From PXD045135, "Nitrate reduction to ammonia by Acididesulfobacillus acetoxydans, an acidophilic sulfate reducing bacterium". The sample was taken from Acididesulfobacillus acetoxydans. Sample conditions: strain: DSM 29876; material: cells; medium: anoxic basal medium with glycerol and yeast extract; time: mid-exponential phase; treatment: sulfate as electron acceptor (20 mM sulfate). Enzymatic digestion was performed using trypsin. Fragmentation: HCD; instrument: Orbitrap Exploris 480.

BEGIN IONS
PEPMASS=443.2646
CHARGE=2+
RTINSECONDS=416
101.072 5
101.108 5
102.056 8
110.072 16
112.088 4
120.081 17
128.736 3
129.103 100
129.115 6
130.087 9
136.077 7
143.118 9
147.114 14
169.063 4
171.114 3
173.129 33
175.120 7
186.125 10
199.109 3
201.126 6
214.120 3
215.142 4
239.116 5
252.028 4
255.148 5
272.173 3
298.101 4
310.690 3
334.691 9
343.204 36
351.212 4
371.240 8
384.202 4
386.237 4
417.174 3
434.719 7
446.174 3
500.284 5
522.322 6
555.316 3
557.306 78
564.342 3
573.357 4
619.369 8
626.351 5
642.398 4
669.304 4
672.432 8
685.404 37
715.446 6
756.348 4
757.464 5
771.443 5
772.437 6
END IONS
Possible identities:
1. SLKGEVPR (0.99)
Modified residues: none
Calculated monoisotopic mass: 884.5080 Da
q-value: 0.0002
From protein: Magnesium chelatase/cobaltochelatase (DEACI_4052, A0A8S0WA82)
Location: 1091-1098
Protein's organism: Acididesulfobacillus acetoxydans
Neutral mass: 884.515 Da
Matched peaks:
m/z 101.108: imm K
m/z 102.056: imm E
m/z 112.088: imm R-17
m/z 129.115: imm R
m/z 173.129: a2
m/z 175.120: y1
m/z 186.125: int KG
m/z 201.126: b2
m/z 255.148: y2-17
m/z 272.173: y2
m/z 334.691: y6-17^2
m/z 343.204: y6^2
m/z 371.240: y3
m/z 386.237: b4
m/z 500.284: y4
m/z 557.306: y5
m/z 685.404: y6